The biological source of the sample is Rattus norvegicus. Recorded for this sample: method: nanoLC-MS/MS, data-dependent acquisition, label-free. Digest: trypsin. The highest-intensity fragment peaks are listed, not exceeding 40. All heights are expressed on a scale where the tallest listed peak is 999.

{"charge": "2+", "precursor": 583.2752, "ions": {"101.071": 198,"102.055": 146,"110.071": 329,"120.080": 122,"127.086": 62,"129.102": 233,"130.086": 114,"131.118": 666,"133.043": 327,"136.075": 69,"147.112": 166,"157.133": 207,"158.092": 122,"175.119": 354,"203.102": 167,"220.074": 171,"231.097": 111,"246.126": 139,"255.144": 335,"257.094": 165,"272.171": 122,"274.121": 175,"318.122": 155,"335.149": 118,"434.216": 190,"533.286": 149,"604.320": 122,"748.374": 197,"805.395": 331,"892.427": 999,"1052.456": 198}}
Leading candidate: IC(+57.02)SGGSAVVC(+57.02)R (confidence 99%)
Modifications: carbamidomethylation on C2 and carbamidomethylation on C10
Molecular formula: C45H80N16O16S2
Explained intensity: 51%
Cleavages seen: 9 of 10
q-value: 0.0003
From protein: Prosaposin (Psap, P10960)
Location: 24-34
Species: Rattus norvegicus
Ion assignments:
175.119 → y1+ +R
335.149 → y2+ +C(+57.02)
434.216 → y3+ +V
533.286 → y4+ +V
604.320 → y5+ +A
748.374 → y7+ +GS
805.395 → y8+ +G
892.427 → y9+ +S
1052.456 → y10+ +C(+57.02)
274.121 → b2+ +IC(+57.02)
158.092 → y1-NH3+
318.122 → y2-NH3+
246.126 → a2+
133.043 → imm. C(cam)